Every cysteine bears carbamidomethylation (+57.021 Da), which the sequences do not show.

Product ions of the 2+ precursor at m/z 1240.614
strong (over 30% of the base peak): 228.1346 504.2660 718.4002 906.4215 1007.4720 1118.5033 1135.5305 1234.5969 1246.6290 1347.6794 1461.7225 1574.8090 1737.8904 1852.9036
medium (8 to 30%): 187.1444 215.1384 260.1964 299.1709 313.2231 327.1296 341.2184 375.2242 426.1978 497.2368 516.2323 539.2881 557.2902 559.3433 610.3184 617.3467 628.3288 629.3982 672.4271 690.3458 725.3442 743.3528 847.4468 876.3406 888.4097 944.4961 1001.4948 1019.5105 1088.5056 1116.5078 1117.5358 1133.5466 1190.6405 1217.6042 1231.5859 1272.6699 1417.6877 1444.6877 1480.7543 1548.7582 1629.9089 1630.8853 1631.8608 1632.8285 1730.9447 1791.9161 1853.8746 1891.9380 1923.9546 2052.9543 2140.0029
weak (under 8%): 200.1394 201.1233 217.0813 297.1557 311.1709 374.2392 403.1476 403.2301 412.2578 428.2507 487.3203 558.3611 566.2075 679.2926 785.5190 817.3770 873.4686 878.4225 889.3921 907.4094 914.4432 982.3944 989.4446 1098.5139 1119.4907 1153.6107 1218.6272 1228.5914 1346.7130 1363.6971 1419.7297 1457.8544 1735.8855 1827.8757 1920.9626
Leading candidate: AGVLSQ[+0.9840]ADYLNLVQCETLEDLK [0.99]
Modified residues: deamidation on Q6; Elemental formula: C107H174N26O39S; Theoretical neutral mass: 2479.2152 Da; Explained intensity: 66%; Source protein: V-type proton ATPase subunit d 1 (ATP6V0D1, P61421); Protein positions: 25-46; Organism: Homo sapiens; Neutral mass: 2479.213 Da; Order not shown by the fragments: A1-V3, L21-K22
Ion assignments: 187.14 -> TL-CO internal, 200.14 -> a3, 201.12 -> LS internal, 215.14 -> TL internal, 217.08 -> SQ[+0.9840] internal, 228.13 -> b3, 260.20 -> y2, 313.22 -> a4, 341.22 -> b4, 375.22 -> y3, 403.15 -> SQ[+0.9840]AD internal, 428.25 -> b5, 504.27 -> y4, 539.29 -> b6-H2O, 557.29 -> b6, 610.32 -> b7-H2O, 617.35 -> y5, 628.33 -> b7, 718.40 -> y6, 725.34 -> b8-H2O, 743.35 -> b8, 847.45 -> y7, 878.42 -> a9, 888.41 -> b9-H2O, 889.39 -> b9-NH3, 906.42 -> b9, 1001.49 -> b10-H2O, 1007.47 -> y8, 1019.51 -> b10, 1116.51 -> b11-NH3, 1118.50 -> y9-NH3, 1133.55 -> b11, 1135.53 -> y9, 1234.60 -> y10, 1246.63 -> b12, 1347.68 -> y11, 1444.69 -> y12-NH3, 1461.72 -> y12, 1574.81 -> y13, 1737.89 -> y14, 1852.90 -> y15, 1923.95 -> y16, 2140.00 -> y18

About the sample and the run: Source organism: Homo sapiens. The peptides come from proteins digested with trypsin. Fragmentation technique: HCD.